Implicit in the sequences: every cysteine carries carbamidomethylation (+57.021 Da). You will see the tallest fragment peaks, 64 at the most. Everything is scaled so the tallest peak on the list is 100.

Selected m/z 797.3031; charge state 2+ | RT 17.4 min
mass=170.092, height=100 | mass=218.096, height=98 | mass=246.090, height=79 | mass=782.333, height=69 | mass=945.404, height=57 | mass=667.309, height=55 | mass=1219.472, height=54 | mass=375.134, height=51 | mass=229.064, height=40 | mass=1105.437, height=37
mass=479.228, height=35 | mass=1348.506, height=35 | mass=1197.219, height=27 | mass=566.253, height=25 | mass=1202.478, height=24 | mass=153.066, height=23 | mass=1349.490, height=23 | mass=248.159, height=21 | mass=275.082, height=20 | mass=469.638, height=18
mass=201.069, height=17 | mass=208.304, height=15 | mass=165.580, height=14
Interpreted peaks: 248.159 y2 +TK, 479.228 y4 +CA, 566.253 y5 +S, 667.309 y6 +T, 782.333 y7 +D, 945.404 y8 +Y, 1105.437 y9 +C, 1219.472 y10 +N, 1348.506 y11 +E, 246.090 b2 +NM, 375.134 b3 +E, 229.064 b2-NH3, 218.096 a2, 275.082 int. NC
Ranked matches:
- NMENCYDTSCATK (high)
Formula: C61H96N18O26S3
Theoretical neutral mass: 1592.5905 Da
Precursor mass error: +0.7 ppm
Intensity explained: 72%
Bond coverage: 9 of 12
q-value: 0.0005
Measured neutral mass: 1592.592 Da
Order not shown by the fragments: N1-M2, C10-A11, T12-K13

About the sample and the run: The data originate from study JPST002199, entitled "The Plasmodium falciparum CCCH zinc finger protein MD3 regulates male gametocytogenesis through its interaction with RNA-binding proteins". Conditions of this sample: organism: Plasmodium falciparum. The protease used was trypsin. These are HCD spectra.